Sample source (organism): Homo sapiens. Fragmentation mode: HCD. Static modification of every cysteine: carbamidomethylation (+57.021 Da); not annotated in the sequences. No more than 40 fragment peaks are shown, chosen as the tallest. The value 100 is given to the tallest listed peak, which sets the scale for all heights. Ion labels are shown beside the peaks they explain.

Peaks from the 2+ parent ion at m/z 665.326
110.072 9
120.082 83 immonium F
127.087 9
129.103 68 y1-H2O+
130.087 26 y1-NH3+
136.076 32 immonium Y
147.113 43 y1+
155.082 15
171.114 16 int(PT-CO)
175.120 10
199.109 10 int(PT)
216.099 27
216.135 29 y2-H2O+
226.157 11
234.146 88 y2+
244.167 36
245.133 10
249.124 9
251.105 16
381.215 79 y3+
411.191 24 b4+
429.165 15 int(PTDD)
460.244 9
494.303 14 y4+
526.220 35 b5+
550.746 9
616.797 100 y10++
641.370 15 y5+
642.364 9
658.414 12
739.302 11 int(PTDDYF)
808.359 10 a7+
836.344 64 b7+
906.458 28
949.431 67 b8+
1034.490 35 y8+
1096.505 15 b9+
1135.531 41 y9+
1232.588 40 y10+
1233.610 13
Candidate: PPTDDYFIFSK - 99%
PTMs: none
From protein: Chondroitin sulfate synthase 3 (CHSY3, Q70JA7)
Organism: Homo sapiens
Measured neutral mass: 1328.637 Da
Order not shown by the fragments: none